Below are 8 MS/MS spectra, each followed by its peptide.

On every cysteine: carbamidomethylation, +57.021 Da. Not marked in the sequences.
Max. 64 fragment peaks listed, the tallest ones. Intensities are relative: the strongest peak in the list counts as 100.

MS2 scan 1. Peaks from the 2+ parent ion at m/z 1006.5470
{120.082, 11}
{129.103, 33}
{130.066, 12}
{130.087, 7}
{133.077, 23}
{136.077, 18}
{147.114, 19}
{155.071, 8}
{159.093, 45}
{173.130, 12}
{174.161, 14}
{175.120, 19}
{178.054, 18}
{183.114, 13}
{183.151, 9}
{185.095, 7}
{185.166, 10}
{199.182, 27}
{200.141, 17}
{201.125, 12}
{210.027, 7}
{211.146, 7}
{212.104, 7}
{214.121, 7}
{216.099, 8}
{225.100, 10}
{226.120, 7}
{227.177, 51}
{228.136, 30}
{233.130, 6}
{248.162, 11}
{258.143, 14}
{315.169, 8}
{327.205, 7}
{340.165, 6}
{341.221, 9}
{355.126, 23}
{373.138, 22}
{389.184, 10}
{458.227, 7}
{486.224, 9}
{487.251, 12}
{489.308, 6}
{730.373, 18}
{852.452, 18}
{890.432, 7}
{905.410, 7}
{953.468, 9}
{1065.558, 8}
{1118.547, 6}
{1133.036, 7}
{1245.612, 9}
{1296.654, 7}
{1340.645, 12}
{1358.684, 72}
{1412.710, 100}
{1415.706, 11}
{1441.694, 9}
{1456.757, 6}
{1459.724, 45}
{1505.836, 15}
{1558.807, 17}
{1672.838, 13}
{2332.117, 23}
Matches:
1. LLLNVTPTVRPDADQMTK (prob. 0.99)
Peak assignments:
ion	m/z
y1	147.114
y2	248.162
y8	905.410
y12	1358.684
y13	1459.724
y13++	730.373
y14	1558.807
y15	1672.838
b2	227.177
b14	1505.836
y1-H2O	129.103
y1-NH3	130.087
a2	199.182
internal NVT	315.169
internal LNV	327.205
internal LLN	341.221

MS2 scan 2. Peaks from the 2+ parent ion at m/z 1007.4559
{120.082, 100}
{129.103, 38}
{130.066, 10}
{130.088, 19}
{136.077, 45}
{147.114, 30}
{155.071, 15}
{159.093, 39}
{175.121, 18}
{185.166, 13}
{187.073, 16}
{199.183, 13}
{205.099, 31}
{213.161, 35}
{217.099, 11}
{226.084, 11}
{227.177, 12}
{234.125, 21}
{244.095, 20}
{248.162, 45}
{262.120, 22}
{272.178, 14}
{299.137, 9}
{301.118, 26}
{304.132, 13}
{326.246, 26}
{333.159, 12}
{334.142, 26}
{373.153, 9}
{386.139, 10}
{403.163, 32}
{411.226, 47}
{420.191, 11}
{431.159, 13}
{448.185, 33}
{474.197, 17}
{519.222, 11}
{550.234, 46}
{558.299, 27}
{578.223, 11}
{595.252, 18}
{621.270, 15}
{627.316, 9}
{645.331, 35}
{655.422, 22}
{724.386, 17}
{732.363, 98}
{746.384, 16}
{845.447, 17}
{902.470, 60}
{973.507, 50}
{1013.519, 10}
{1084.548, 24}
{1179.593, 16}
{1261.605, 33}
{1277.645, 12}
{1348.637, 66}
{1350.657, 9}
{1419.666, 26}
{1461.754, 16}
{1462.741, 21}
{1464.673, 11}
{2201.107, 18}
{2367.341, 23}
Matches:
1. FGENFASCQAGISSFYTK (prob. 0.99)
Peak assignments:
ion	m/z
y1	147.114
y2	248.162
y3	411.226
y4	558.299
y5	645.331
y6	732.363
y7	845.447
y8	902.470
y9	973.507
y11	1261.605
y12	1348.637
y13	1419.666
b2	205.099
b3	334.142
b4	448.185
b5	595.252
y1-H2O	129.103
y1-NH3	130.088
y5-H2O	627.316
y10-NH3	1084.548
b4-NH3	431.159
b5-NH3	578.223
a4	420.191
internal GE	187.073
internal EN-H2O	226.084
internal NF-CO	234.125
internal EN	244.095
internal NF	262.120
internal GEN	301.118
internal NFA	333.159
F immonium	120.082
Y immonium	136.077

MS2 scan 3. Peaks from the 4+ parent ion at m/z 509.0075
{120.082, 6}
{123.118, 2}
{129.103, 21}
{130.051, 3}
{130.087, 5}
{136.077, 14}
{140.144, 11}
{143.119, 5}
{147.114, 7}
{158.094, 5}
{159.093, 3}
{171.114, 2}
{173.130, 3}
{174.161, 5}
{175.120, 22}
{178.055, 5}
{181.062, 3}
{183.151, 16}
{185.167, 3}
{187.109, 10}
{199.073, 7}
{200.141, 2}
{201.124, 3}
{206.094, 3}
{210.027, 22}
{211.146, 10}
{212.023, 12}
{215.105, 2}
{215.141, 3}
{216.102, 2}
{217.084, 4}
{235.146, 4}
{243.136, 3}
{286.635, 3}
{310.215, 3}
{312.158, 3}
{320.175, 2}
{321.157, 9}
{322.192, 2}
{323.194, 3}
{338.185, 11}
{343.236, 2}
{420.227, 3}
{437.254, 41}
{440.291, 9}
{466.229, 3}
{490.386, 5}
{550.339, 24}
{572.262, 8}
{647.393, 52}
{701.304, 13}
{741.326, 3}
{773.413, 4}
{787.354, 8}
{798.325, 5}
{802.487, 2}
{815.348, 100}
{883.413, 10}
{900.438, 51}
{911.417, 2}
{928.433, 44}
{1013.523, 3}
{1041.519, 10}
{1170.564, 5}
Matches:
1. YRHDENILESEPIVYR (prob. 0.99)
Peak assignments:
ion	m/z
y1	175.120
y2	338.185
y3	437.254
y4	550.339
y5	647.393
b2	320.175
b4	572.262
b4++	286.635
b5	701.304
b6	815.348
b7	928.433
b8	1041.519
b9	1170.564
y1-NH3	158.094
y2-NH3	321.157
y3-NH3	420.227
b6-NH3	798.325
a6	787.354
a7	900.438
a8	1013.523
internal PI-CO	183.151
internal ES-H2O	199.073
internal PI	211.146
internal LE-CO	215.141
internal ES	217.084
internal LE	243.136
internal PIV	310.215
Y immonium	136.077

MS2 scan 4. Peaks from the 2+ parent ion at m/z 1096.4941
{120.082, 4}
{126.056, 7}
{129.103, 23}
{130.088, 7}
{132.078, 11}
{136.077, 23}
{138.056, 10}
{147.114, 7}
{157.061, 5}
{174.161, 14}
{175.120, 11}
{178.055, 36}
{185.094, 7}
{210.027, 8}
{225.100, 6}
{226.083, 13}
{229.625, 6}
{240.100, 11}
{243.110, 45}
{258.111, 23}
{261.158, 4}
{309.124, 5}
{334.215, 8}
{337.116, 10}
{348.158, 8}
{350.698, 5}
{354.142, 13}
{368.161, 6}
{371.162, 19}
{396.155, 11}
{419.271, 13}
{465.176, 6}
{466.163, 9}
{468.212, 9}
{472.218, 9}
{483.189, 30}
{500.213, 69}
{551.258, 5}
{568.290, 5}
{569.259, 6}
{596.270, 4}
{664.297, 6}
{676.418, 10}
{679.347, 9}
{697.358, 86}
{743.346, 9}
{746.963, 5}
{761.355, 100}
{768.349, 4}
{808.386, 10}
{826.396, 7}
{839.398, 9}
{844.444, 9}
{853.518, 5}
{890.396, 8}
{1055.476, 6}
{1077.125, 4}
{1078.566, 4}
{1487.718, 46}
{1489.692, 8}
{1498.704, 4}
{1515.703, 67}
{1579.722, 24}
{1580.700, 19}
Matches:
1. NQQEIPSYLNDEPPEGSM(ox)K (prob. 0.90)
Peak assignments:
ion	m/z
y1	147.114
y6	664.297
y7	761.355
y8	890.396
y14	1579.722
b2	243.110
b3	371.162
b4	500.213
y1-H2O	129.103
y1-NH3	130.088
y7-CH4SO	697.358
y7-H2O	743.346
y8-CH4SO	826.396
y10-CH4SO	1055.476
y14-CH4SO	1515.703
b2-H2O	225.100
b2-NH3	226.083
b3-NH3	354.142
b4-NH3	483.189
b5-NH3	596.270
a4	472.218
internal PSY	348.158
internal PPEGS	468.212
Y immonium	136.077

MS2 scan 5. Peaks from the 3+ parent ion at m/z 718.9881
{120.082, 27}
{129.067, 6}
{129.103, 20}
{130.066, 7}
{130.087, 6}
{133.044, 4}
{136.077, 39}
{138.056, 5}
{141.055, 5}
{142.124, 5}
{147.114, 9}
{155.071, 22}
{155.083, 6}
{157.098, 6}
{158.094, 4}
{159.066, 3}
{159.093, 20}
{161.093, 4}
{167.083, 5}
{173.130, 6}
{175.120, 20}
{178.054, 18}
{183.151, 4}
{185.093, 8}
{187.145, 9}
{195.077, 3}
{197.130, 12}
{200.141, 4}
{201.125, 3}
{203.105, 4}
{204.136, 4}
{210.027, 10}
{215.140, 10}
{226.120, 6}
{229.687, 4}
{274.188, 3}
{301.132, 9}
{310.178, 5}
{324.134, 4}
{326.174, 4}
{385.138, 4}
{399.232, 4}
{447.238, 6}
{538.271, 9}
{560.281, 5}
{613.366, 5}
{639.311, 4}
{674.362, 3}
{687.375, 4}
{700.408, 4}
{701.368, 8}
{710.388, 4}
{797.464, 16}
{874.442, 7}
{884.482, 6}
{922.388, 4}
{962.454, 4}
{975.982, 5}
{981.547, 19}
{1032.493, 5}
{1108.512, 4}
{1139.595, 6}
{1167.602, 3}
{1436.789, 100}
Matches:
1. LTEAM(ox)GGGWQQEQFEHYK (prob. 0.90)
Peak assignments:
ion	m/z
y1	147.114
y2	310.178
y3	447.238
y8	1108.512
b2	215.140
y1-H2O	129.103
y1-NH3	130.087
b2-H2O	197.130
b3-H2O	326.174
a2	187.145
internal GGW	301.132
F immonium	120.082
Y immonium	136.077
W immonium	159.093

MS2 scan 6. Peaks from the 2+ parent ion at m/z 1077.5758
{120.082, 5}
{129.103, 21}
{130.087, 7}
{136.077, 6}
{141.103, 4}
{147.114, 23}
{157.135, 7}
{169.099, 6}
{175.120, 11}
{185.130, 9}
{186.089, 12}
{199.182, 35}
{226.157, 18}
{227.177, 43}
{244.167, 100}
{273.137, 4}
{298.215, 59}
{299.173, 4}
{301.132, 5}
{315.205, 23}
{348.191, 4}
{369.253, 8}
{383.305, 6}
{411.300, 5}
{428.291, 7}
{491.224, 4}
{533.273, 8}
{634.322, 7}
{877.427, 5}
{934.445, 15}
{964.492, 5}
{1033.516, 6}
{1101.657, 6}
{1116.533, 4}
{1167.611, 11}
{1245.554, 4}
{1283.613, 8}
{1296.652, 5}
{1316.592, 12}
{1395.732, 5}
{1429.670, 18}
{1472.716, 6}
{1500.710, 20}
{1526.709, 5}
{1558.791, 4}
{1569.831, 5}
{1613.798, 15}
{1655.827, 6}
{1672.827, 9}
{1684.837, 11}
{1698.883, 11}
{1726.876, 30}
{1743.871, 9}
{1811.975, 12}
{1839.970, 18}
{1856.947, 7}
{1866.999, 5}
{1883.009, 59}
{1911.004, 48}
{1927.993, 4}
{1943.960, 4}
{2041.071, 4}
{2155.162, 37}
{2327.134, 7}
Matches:
1. LLAALERRHWLNSYM(ox)HK (prob. 0.90)
Peak assignments:
ion	m/z
y1	147.114
y12	1672.827
y14	1856.947
y15	1927.993
y15++	964.492
y16	2041.071
b2	227.177
b3	298.215
b4	369.253
y1-H2O	129.103
y1-NH3	130.087
a2	199.182
Y immonium	136.077

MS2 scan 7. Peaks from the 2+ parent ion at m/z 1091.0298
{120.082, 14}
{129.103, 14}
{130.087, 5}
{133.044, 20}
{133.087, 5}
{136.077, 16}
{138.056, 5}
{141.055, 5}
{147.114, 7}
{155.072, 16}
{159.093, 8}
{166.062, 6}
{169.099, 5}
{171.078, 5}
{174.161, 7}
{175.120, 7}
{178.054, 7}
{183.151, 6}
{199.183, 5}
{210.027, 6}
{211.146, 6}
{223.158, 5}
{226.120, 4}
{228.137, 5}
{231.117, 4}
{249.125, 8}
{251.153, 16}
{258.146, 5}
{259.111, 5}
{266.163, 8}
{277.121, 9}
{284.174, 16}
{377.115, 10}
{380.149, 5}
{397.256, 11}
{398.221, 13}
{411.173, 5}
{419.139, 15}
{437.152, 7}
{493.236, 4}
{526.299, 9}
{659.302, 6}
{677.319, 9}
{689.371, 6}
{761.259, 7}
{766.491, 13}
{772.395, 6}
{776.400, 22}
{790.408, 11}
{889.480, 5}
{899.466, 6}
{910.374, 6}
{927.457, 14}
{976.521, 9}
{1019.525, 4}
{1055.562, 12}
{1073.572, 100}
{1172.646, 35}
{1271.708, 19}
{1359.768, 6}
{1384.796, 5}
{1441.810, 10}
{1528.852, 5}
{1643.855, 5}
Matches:
1. EFCTDSGLVVPSISYELHK (prob. 0.99)
Peak assignments:
ion	m/z
y1	147.114
y2	284.174
y3	397.256
y4	526.299
y5	689.371
y6	776.400
y7	889.480
y8	976.521
y9	1073.572
y10	1172.646
y11	1271.708
y12	1384.796
y13	1441.810
y14	1528.852
b2	277.121
b3	437.152
b8	910.374
y1-H2O	129.103
y1-NH3	130.087
y2-H2O	266.163
y9-H2O	1055.562
b2-H2O	259.111
b3-H2O	419.139
a2	249.125
internal LH-CO	223.158
internal LH	251.153
internal SGL	258.146
internal CTD	377.115
internal SYE	380.149
internal ISYE	493.236
internal PSISYE	677.319
F immonium	120.082
C(cam) immonium	133.044
Y immonium	136.077

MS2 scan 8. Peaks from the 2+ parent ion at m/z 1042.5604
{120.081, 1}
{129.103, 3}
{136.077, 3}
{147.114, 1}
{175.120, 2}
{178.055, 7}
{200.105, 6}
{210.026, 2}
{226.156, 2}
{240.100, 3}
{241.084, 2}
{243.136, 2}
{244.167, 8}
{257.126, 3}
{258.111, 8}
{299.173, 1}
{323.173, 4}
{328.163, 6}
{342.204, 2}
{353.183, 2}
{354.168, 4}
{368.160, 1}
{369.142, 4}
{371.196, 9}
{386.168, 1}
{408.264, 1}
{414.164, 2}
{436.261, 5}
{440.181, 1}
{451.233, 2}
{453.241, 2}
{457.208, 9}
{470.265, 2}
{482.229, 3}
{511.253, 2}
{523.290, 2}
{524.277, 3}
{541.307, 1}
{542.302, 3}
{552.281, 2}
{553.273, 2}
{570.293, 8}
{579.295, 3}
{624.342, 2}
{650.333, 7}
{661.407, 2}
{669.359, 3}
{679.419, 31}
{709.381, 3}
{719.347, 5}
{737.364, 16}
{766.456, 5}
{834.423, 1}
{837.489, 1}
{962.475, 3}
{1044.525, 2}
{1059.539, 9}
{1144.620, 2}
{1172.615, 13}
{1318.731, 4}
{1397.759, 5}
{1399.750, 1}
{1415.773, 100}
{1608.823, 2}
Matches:
1. AQQELVPPQQQASPPQLPK (prob. 0.99)
Peak assignments:
ion	m/z
y1	147.114
y2	244.167
y6	679.419
y7	766.456
y8	837.489
y12	1318.731
y13	1415.773
b2	200.105
b3	328.163
b4	457.208
b5	570.293
b6	669.359
y1-H2O	129.103
y2-H2O	226.156
y13-H2O	1397.759
b4-NH3	440.181
b5-H2O	552.281
internal QE-H2O	240.100
internal EL	243.136
internal QQ	257.126
internal QE	258.111
internal PPQ	323.173
internal ELV	342.204
internal ASPP	353.183
internal QQE-H2O	368.160
internal QEL	371.196
internal QQE	386.168
internal PPQL	436.261
internal PPQQ	451.233
internal QELV	470.265
internal PQQQA	553.273
internal PPQQQ	579.295
internal PPQQQA	650.333

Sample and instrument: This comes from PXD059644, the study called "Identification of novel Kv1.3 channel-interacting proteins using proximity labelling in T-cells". Species sampled: Homo sapiens. Proteins were proteolysed with trypsin. MS used: Q Exactive. The peak lists were processed by MaxQuant, which moves fragments of known charge to their 1+ m/z.